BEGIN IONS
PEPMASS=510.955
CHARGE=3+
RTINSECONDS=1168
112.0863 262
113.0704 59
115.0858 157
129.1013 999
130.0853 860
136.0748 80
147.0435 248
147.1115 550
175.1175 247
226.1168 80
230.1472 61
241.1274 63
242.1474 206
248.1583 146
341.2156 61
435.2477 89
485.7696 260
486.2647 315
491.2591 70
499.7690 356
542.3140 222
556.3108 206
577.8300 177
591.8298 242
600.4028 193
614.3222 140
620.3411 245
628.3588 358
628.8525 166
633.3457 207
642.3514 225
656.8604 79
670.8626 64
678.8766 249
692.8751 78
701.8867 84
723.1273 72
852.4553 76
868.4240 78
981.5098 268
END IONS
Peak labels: 147.1115 (y1) | 248.1583 (y2) | 486.2647 (b4) | 614.3222 (b5) | 435.2477 (b7^2) | 499.7690 (b8^2) | 556.3108 (b9^2) | 591.8298 (b10^2) | 642.3514 (b11^2) | 692.8751 (b12^2) | 129.1013 (y1-H2O) | 130.0853 (y1-NH3) | 230.1472 (y2-H2O) | 852.4553 (b7-NH3) | 981.5098 (b8-NH3) | 491.2591 (b8-NH3^2) | 633.3457 (b11-H2O^2) | 112.0863 (imm(R-NH3))
Candidates: {"ITRDQVREIATTK": "99%"}
Modifications: none; Monoisotopic mass: 1529.8526 Da; Intensity explained: 60%; Cleavages seen: 8 of 12; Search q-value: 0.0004; From protein: Large ribosomal subunit protein uL11 (rplK, P0A463); Location: 103-115; Observed mass: 1529.843 Da; Residues whose order the peaks leave open: I1-D4, V6-R7

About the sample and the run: Taxonomy: Streptomyces coelicolor A3(2). YEME cultures treated with 0.25 µg/ml tetracycline for 2 h; 70S ribosomes purified by sucrose gradient, urea denatured, reduced, alkylated, trypsin digested, C18 cleaned; nanoLC C18 100 min gradient, Q Exactive HCD, label-free quantification in MaxQuant. Sample details: strain: A3(2); material: 70S ribosome fraction; genotype: wblC deletion mutant; treatment: tetracycline; dose: 0.25 µg/ml; time: 2 h. The peptides result from digestion with trypsin. Fragmentation was carried out by HCD, with Q Exactive as the instrument.